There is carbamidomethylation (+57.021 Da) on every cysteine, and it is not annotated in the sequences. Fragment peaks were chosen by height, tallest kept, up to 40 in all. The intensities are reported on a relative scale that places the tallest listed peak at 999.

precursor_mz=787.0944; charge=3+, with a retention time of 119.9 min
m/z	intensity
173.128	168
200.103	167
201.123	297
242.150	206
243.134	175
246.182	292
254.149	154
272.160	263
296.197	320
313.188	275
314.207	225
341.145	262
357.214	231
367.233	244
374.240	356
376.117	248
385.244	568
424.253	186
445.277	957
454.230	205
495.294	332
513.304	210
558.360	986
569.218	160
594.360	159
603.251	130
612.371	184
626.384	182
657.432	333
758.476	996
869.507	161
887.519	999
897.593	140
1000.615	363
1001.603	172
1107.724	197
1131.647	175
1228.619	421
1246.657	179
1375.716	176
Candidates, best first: {"LSLALGAVGAMEDMLETVLAQVK": "very strong, 99%"}
Error: +3.2 ppm
Bonds covered: 15 of 22
From protein: Acyl-CoA dehydrogenase (MXAN_3048, Q1D7W7)
Position in protein: 248-270
Protein's organism: Myxococcus xanthus
Measured neutral mass: 2358.261 Da
What each peak is: {"a2": 173.13, "int. AQ": 200.10, "b2": 201.12, "int. ALG": 242.15, "int. LE": 243.13, "y2": 246.18, "int. SLA-H2O": 254.15, "int. SLA": 272.16, "b3-H2O": 296.20, "int. LAQ": 313.19, "b3": 314.21, "y3-NH3": 357.21, "b4-H2O": 367.23, "y3": 374.24, "int. MED": 376.12, "b4": 385.24, "y4": 445.28, "y5": 558.36, "b7": 626.38, "y6": 657.43, "y7": 758.48, "y8-H2O": 869.51, "y8": 887.52, "y9": 1000.62, "y10": 1131.65, "b13": 1228.62, "y11": 1246.66, "y12": 1375.72}

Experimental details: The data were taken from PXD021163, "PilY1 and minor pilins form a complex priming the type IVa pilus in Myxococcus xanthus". The sample was sourced from Myxococcus xanthus DK 1622. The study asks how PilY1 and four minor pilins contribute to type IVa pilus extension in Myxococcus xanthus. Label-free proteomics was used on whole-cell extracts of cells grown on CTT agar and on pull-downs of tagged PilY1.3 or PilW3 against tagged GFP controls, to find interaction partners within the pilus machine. Recorded for this sample: strain: DK1622 derivative. Digested with trypsin. Mass spectrometer: Q Exactive.